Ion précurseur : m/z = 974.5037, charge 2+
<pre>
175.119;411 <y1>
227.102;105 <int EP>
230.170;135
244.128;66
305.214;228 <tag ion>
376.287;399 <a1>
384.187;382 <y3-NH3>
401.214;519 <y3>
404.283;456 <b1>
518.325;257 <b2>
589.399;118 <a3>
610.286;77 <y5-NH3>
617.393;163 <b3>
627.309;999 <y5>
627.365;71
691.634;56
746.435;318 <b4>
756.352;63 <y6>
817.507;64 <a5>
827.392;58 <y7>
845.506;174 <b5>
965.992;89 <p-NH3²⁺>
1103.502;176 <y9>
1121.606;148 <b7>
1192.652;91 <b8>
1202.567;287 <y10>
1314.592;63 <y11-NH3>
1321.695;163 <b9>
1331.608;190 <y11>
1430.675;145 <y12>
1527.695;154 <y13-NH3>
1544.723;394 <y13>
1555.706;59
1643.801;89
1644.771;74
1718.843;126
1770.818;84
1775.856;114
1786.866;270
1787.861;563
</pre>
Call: (tmtpro)-VNVEVEFAEPEPER
Confidence: 99%
Modifications: a TMTpro tag on the N-terminus | Molecular formula: C80[13C]7H135N19[15N]2O29 | Calculated mass: 1946.9910 Da | Error: +0.9 ppm | Bond coverage: 10 of 13 | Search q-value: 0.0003 | Protein match: Titin (Ttn, A2ASS6) | Protein positions: 1651-1664 | Measured neutral mass: 1946.993 Da | Order not fixed by the main ion series: E6-F7, P10-E11, P12-E13

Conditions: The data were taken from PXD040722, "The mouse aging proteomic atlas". The origin of the sample is Mus musculus. Recorded for this sample: strain: C57BL/6J; genotype: wild type; mixed in run: ages 6, 15, 24 and 30 months. enzyme=trypsin. Measurements were performed with Orbitrap Fusion Lumos as the instrument.